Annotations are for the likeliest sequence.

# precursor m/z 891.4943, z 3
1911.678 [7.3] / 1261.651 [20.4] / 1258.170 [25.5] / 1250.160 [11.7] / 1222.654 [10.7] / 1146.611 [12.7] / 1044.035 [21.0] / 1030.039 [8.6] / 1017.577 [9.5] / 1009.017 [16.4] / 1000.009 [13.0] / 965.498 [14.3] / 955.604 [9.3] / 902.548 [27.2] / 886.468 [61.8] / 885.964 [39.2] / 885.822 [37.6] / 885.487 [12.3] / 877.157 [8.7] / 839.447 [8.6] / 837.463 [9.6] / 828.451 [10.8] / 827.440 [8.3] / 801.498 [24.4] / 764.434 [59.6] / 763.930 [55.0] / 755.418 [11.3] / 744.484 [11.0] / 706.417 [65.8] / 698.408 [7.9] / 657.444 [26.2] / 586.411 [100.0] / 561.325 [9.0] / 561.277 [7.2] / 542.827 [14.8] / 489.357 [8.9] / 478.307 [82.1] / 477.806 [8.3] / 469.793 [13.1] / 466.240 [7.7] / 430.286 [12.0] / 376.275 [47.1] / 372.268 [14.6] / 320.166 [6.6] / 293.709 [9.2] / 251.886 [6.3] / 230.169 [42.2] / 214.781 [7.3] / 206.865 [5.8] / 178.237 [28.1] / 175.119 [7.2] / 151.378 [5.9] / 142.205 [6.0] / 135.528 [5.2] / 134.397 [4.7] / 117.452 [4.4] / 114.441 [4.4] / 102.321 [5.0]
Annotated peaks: y(1)+ +K[+229.1629] = 376.28, y(2)+ +L = 489.36, y(3)+ +P = 586.41, y(3)++ = 293.71, y(4)+ +A = 657.44, y(5)+ +S = 744.48, y(6)+ +G = 801.50, y(7)+ +T = 902.55, y(8)+ +D = 1017.58, y(9)+ +E = 1146.61, y(10)+ +D = 1261.65, b(2)++ +[+229.1629]-RK[+229.1629] = 372.27, b(4)+ +PD = 955.60, b(4)++ = 478.31, b(5)++ +E = 542.83, b(8)++ +VLD = 706.42, b(9)++ +D = 763.93, b(10)++ +E = 828.45, b(11)++ +D = 885.96, b(15)++ = 1044.04, b(4)-NH3++ = 469.79, b(9)-NH3++ = 755.42, b(14)-NH3++ = 1000.01, precursor-H2O+++ = 885.49, precursor-NH3+++ = 885.82, intact tag = 230.17, b(9)++ isotope = 764.43, b(11)++ isotope = 886.47
First choice: [+229.1629]-RK[+229.1629]PDEVLDDEDTGSAPLK[+229.1629] (near certain)
Modified residues: a TMT 6/10/11-plex tag on the N-terminus, a TMT 6/10/11-plex tag on K2 and a TMT 6/10/11-plex tag on K18; Error: -1.0 ppm; Intensity explained: 76%; Bonds covered: 13 of 17; Observed mass: 2671.461 Da; Residues whose order the peaks leave open: R1-K2, P3-D4, V6-D8

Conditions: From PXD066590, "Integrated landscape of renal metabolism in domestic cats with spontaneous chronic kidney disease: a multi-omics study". The sample was sourced from Felis catus. Sample conditions: material: kidney cortex. The digesting enzyme was trypsin. The instrument was Orbitrap Fusion Lumos.